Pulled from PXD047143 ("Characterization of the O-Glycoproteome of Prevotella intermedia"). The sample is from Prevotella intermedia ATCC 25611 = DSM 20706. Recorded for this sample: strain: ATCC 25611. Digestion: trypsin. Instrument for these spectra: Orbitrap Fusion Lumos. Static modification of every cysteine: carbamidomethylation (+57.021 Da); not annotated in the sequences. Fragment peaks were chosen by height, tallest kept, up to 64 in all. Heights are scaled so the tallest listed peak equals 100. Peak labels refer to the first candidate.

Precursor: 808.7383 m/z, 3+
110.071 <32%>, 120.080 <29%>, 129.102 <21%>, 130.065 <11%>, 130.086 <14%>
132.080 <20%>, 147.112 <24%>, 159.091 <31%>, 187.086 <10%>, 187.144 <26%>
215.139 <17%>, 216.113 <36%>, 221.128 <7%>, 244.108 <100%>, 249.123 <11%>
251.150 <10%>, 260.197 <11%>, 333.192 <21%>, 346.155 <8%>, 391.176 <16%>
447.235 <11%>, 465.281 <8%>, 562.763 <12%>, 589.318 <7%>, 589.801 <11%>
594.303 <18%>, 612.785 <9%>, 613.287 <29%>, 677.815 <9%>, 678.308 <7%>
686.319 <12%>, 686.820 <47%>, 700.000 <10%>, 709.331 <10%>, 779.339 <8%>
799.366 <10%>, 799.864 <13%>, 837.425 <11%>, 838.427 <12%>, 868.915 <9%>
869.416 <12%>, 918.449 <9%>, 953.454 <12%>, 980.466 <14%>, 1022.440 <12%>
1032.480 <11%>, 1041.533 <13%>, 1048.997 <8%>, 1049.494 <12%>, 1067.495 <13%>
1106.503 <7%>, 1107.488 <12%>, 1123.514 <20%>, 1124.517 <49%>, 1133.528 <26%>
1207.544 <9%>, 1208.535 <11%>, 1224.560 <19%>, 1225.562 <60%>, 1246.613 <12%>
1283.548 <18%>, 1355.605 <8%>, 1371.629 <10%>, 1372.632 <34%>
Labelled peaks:
m/z 147.112: y1
m/z 260.197: y2
m/z 589.318: y5
m/z 1032.480: y9
m/z 1133.528: y10
m/z 1246.613: y11
m/z 980.466: y17++
m/z 1048.997: y18++
m/z 215.139: b2
m/z 465.281: b4
m/z 1041.533: b9
m/z 589.801: b10++
m/z 868.915: b15++
m/z 918.449: b16++
m/z 129.102: y1-H2O
m/z 130.086: y1-NH3
m/z 187.144: a2
m/z 110.071: Imm-H
m/z 120.080: Imm-F
m/z 869.416: b15++ isotope
m/z 1049.494: y18++ isotope
Hits:
1. TILHFVNSEHLTDDNVAEELK - 99%
PTMs: none
Chemical formula: C106H166N28O37
Calculated mass: 2423.1969 Da
Precursor error: -1.6 ppm
Share of listed intensity explained: 29%
Bond coverage: 11 of 20
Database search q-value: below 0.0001
Looks chimeric with: GWFTGNDKDFNWK/2 at m/z 807.87, with b2 244.108, y2 333.192, b3 391.176, y3 447.235, y4 594.303, y5 709.331, y6 837.425, y9 1123.514, y10 1224.560, y11 1371.629